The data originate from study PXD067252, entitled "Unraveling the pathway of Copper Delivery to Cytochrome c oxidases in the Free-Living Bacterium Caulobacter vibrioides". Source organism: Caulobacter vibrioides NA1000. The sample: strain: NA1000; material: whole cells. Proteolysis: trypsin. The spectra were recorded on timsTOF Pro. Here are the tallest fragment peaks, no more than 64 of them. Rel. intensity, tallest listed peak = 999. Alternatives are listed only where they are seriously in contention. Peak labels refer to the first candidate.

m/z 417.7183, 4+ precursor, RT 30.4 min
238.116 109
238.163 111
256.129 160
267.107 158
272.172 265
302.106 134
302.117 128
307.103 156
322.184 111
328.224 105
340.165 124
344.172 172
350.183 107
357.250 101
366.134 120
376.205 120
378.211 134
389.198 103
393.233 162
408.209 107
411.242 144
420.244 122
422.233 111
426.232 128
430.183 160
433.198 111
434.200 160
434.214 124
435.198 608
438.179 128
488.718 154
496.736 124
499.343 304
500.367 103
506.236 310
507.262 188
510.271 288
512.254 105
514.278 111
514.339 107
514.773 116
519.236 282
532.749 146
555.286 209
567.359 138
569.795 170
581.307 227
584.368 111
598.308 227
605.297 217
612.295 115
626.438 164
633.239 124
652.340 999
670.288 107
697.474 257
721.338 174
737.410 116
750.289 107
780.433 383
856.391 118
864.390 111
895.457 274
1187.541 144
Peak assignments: 555.286 = y5 | 652.340 = y6 +P | 780.433 = y7 +K | 895.457 = y8 +D | 569.795 = y10^2 +GW | 605.297 = y11^2 +A | 721.338 = y13^2 +TM | 328.224 = b3 +LLT | 426.232 = int(KPAE) | 435.198 = int(PAEH) | 506.236 = int(PAEHA)
Suggested sequence: LLTMAGWDKPAEHAK
Confidence: 99%
Could also be: -
Modifications: none
Elemental formula: C75H118N20O21S
Mass error: -3.6 ppm
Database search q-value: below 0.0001
Observed mass: 1666.844 Da